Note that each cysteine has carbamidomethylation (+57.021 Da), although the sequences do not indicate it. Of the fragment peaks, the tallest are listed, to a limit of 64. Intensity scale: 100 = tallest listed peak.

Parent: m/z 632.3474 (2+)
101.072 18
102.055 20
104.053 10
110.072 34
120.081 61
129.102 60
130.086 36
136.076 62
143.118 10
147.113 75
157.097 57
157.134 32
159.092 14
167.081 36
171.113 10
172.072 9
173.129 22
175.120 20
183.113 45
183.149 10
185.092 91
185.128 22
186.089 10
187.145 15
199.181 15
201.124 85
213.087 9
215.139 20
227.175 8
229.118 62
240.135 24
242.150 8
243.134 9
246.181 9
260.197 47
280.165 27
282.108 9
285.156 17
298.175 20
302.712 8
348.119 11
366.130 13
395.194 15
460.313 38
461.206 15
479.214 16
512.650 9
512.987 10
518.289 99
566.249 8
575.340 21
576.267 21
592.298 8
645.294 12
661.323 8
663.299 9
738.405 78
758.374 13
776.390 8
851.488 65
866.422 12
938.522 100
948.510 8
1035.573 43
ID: LDPSIYDSILK
Reliability: very strong
Modified residues: none | Molecular formula: C58H94N12O19 | Mass error: +3.5 ppm | Observed mass: 1262.680 Da | Stretches of unproven order: L1-D2, S8-I9
Fragment matches: 129.102 is y1-18, 130.086 is y1-17, 136.076 is imm. Y, 147.113 is y1, 157.097 is internal PS-28, 167.081 is internal PS-18, 185.092 is internal PS, 199.181 is internal IL-28, 201.124 is a2, 213.087 is internal DP, 227.175 is internal IL, 229.118 is b2, 260.197 is y2, 298.175 is a3, 348.119 is internal YDS-18, 366.130 is internal YDS, 395.194 is b4-18, 460.313 is y4, 479.214 is internal SIYD, 518.289 is y9^2+, 575.340 is y5, 576.267 is internal PSIYD, 663.299 is internal PSIYDS, 738.405 is y6, 851.488 is y7, 938.522 is y8, 1035.573 is y9

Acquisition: Species listed for the study: Caenorhabditis elegans and Homo sapiens. Protease used: trypsin. Instrument used: Q Exactive HF. Fragmentation used: HCD.